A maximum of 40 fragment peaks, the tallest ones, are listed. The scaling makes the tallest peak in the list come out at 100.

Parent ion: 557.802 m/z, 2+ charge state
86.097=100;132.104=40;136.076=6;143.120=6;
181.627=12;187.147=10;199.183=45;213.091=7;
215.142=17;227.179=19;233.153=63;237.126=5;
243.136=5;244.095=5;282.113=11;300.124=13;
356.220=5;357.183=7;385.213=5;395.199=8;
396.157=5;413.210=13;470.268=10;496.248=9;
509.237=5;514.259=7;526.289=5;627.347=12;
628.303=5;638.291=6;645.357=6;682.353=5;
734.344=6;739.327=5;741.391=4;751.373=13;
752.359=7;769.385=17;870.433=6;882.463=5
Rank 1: IIENPDSLTL
Match confidence: 0.99
Competing matches: n/a
Calculated mass: 1113.5918 Da
Order taken from the database: P5-D6
Assigned peaks: 132.104 -> y1 | 233.153 -> y2 | 645.357 -> y6 | 227.179 -> b2 | 356.220 -> b3 | 470.268 -> b4 | 682.353 -> b6 | 769.385 -> b7 | 882.463 -> b8 | 215.142 -> y2-H2O | 627.347 -> y6-H2O | 741.391 -> y7-H2O | 870.433 -> y8-H2O | 751.373 -> b7-H2O | 752.359 -> b7-NH3 | 199.183 -> a2 | 213.091 -> int. PD | 243.136 -> int. IE | 244.095 -> int. EN | 282.113 -> int. PDS-H2O | 300.124 -> int. PDS | 357.183 -> int. IEN | 413.210 -> int. PDSL | 514.259 -> int. PDSLT | 86.097 -> Imm-L/I

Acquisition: Sampled organism(s): Arabidopsis thaliana. Cleaved with trypsin. Spectra were recorded on Orbitrap Fusion using HCD fragmentation.